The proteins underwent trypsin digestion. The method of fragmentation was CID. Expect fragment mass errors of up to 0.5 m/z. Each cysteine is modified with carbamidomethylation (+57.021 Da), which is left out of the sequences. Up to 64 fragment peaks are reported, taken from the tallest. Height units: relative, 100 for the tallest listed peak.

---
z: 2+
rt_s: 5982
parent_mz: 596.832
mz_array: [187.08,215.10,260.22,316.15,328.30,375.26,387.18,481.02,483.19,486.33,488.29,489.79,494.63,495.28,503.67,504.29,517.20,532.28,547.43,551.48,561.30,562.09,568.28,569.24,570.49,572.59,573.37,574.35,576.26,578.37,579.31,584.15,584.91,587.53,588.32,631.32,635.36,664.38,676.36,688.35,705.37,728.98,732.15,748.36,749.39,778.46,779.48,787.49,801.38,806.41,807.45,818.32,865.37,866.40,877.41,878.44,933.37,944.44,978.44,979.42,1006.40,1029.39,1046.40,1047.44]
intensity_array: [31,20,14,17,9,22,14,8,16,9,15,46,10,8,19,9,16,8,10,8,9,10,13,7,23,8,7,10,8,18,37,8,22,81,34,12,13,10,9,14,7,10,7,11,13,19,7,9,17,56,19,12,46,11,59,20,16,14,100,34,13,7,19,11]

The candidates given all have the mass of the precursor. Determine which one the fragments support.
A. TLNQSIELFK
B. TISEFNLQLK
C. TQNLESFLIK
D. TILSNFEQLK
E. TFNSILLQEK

(D)

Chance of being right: 99%
Assigned peaks: {"260.22": "y2", "517.20": "y4", "664.38": "y5", "778.46": "y6", "865.37": "y7", "978.44": "y8", "489.79": "y8^2+", "215.10": "b2", "328.30": "b3", "676.36": "b6", "933.37": "b8", "1046.40": "b9", "1029.39": "b9-17", "187.08": "a2", "387.18": "a4", "587.53": "p-18^2+", "779.48": "y6 iso1", "866.40": "y7 iso1", "979.42": "y8 iso1", "1047.44": "b9 iso1"}